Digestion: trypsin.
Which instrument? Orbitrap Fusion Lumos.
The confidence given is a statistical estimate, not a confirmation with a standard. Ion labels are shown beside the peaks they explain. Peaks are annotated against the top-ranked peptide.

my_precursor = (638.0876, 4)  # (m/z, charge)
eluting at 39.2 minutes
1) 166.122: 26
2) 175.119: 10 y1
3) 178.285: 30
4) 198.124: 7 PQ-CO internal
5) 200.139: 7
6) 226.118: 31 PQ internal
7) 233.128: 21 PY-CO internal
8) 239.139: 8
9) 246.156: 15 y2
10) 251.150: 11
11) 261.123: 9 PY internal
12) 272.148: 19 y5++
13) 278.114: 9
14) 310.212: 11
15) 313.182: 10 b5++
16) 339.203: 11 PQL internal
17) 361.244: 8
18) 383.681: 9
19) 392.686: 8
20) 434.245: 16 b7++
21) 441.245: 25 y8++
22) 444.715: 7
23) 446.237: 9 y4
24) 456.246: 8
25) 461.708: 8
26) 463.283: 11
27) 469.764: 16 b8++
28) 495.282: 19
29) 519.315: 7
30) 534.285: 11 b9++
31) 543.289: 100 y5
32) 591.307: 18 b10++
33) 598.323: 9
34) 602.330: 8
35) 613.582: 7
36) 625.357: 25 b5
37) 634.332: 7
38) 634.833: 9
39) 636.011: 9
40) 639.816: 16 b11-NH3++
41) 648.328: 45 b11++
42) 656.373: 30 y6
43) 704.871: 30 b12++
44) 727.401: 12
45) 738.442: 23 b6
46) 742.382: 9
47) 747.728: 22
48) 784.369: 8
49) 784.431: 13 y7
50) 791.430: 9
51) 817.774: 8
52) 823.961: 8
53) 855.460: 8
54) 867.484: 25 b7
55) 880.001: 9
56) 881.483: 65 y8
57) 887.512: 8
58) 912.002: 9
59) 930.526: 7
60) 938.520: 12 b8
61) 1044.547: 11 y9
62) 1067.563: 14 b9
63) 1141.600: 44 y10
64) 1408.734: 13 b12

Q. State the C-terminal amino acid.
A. R, that is, arginine.

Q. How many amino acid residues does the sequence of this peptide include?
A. Residues: 22.

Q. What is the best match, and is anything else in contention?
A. RHFLALEAENNLPYPQLPAEAR
Confidence in the match: 99%
Alternatives: none

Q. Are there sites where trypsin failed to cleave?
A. The sequence shows 1: after R1.

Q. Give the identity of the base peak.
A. m/z 543.289 is y5: the last 5 residues (PAEAR), charge 1+.

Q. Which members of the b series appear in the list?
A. b5, b6, b7, b8, b9, b10, b11 and b12.

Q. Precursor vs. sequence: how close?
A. The theoretical m/z is 638.0869, which gives an error of +1.0 ppm.